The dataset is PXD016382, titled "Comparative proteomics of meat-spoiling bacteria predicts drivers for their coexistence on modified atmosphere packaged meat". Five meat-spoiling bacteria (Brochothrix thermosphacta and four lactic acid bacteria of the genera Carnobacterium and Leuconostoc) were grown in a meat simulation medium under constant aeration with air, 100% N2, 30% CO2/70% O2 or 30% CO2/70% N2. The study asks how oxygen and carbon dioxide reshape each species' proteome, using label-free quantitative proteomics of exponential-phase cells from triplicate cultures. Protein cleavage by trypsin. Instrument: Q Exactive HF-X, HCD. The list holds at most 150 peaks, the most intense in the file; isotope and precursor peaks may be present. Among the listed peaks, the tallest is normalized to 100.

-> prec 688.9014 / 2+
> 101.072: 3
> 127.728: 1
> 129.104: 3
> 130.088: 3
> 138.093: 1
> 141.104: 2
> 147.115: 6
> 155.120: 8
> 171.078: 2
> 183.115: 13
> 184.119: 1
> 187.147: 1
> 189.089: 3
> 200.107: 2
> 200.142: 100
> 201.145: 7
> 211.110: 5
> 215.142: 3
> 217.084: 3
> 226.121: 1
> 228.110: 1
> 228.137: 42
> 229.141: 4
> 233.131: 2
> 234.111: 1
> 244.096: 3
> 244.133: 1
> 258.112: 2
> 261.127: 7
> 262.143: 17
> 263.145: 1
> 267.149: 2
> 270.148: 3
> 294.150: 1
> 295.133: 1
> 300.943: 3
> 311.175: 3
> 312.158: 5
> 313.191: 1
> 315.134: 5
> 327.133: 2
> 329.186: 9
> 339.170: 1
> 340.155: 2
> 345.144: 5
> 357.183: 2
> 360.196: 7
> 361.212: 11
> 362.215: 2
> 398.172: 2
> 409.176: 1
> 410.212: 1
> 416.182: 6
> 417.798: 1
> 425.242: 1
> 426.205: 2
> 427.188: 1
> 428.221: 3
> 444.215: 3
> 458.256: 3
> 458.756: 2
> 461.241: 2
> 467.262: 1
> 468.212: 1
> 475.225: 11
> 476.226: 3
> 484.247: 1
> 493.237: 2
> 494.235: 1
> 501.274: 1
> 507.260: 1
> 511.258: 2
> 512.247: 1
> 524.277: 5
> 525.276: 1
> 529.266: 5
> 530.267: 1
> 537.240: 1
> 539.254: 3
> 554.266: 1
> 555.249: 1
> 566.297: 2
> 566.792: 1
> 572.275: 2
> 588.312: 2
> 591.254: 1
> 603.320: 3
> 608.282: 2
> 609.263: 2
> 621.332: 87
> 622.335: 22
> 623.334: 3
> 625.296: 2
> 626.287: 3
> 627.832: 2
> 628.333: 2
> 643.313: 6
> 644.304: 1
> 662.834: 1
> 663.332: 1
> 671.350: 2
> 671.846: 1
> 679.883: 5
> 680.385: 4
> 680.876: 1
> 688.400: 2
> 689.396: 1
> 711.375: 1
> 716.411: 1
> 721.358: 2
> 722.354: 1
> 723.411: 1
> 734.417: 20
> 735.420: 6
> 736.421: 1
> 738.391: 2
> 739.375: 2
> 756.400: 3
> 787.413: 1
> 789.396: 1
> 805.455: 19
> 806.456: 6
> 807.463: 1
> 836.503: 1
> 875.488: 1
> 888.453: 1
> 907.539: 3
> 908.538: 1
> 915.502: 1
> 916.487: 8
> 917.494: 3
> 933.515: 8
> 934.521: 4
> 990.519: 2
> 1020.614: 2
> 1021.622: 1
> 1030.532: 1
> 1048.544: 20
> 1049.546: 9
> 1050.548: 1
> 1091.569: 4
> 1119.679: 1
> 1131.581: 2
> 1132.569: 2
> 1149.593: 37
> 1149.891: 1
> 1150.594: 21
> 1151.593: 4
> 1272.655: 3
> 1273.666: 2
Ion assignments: a1 (101.072) | y1-H2O (129.104) | y1-NH3 (130.088) | y1 (147.115) | b2 (258.112) | a3 (329.186) | b3-H2O (339.170) | b3-NH3 (340.155) | b3 (357.183) | b5-NH3 (524.277) | b5-NH3 iso1 (525.276) | precursor-H2O^2 (679.883) | precursor-H2O^2 iso1 (680.385) | y6 (723.411) | y7 (836.503) | y8 (907.539) | y8 iso1 (908.538) | y9 (1020.614) | y9 iso1 (1021.622) | y10 (1119.679)
Candidate: QEVIALAETFKK
P(correct): 90%
Formula: C63H105N15O19 | Precursor mass error: +12.4 ppm | Matched intensity: 7% | Backbone bonds with an ion: 6 of 11 | Observed mass: 1375.788 Da
Another precursor seems to contribute: NLTDQALPYVDK, charge 2, m/z 688.87; its peaks: b2 (228.137) | y2 (262.143) | y3 (361.212) | b4 (444.215) | b5 (572.275) | y5 (621.332) | b6 (643.313) | y6 (734.417) | b7 (756.400) | y7 (805.455) | y8 (933.515) | y9 (1048.544) | y10 (1149.593)